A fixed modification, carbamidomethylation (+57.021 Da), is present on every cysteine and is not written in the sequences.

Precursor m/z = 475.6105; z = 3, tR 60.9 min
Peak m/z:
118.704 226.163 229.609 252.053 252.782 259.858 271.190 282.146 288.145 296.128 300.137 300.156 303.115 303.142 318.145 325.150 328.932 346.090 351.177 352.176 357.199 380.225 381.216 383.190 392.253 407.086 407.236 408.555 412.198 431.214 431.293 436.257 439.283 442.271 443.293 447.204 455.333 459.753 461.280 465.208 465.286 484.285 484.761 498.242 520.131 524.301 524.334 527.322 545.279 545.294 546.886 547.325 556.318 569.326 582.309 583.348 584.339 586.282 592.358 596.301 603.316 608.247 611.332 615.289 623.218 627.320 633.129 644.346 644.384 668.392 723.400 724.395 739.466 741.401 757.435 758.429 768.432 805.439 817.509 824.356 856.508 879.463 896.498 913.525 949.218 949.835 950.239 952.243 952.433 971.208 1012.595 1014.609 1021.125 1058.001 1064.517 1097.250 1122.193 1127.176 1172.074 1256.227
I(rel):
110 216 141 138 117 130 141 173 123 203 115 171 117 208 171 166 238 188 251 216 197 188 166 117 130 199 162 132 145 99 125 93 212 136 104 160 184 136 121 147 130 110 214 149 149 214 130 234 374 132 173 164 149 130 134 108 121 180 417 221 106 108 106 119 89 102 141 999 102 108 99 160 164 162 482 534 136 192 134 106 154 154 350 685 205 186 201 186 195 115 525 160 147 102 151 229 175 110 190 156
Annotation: y4+ (545.279), y5+ (644.346), y6+ (757.435), y7+ (856.508), y8+ (913.525), y9+ (1012.595), b3+ (300.156), b6+ (569.326), b7+ (668.392), y5-NH3+ (627.320), y8-NH3+ (896.498), b3-H2O+ (282.146), int VNH (351.177), int VNHF (498.242)
Call: IGELVGVLVNHFK
Confidence: very high
Modifications: none; Elemental formula: C67H109N17O17; Monoisotopic mass: 1423.8187 Da; Explained intensity: 25%; Cleavages seen: 7 of 12; From protein: Unconventional myosin-Id (MYO1D, O94832); Stretches of unproven order: I1-E3, N10-K13

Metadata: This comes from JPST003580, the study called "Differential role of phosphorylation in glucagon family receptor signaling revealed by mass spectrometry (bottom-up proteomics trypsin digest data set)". The sample was sourced from Homo sapiens. FreeStyle 293-F lysates; anti-FLAG (or streptavidin) enrichment on AssayMap Bravo; reduction, alkylation, trypsin/Lys-C digest; nanoElute C18 80 min gradient on timsTOF Pro, DDA-PASEF and DIA-PASEF; Mascot search and Skyline quantification. Conditions of this sample: strain: FreeStyle 293-F; material: cells; treatment: GIP (1-42); dose: 1 µM; time: 10 min. Digest: trypsin.